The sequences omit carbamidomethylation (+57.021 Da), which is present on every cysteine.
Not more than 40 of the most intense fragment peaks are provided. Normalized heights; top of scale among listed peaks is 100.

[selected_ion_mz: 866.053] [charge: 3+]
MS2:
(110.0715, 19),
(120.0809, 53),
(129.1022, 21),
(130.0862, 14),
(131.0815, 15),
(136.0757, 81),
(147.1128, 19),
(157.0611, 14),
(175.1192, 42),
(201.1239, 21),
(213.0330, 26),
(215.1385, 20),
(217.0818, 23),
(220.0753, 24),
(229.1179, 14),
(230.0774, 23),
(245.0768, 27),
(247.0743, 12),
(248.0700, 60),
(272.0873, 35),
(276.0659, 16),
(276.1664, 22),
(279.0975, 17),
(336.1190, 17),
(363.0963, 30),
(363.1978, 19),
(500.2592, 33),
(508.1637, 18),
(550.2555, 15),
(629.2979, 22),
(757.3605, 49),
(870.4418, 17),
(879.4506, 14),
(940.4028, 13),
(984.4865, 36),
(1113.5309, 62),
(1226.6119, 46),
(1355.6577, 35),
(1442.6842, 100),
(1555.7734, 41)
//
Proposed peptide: SCDETDYGILSEIENIQEHSTR - 0.99
Share of listed intensity explained: 72% | Observed mass: 2595.137 Da | Order taken from the database: S1-C2, E4-I9
Interpreted peaks: 175.12 y_1, 276.17 y_2, 363.20 y_3, 500.26 y_4, 629.30 y_5, 757.36 y_6, 870.44 y_7, 984.49 y_8, 1113.53 y_9, 1226.61 y_10, 1355.66 y_11, 1442.68 y_12, 1555.77 y_13, 248.07 b_2, 363.10 b_3, 220.08 a_2, 201.12 int. LS, 217.08 int. TD, 245.08 int. DE, 276.07 int. CD, 279.10 int. DY, 336.12 int. DYG, 110.07 imm. H, 136.08 imm. Y

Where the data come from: The study's record names Spodoptera frugiperda and Trichoplusia ni. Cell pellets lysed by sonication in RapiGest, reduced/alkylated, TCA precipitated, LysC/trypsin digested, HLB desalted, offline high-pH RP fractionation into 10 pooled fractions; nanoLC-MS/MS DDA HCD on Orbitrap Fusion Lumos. The protease here was trypsin. Peaks come from MaxQuant's processed lists, in which most multiply charged fragments are given as 1+.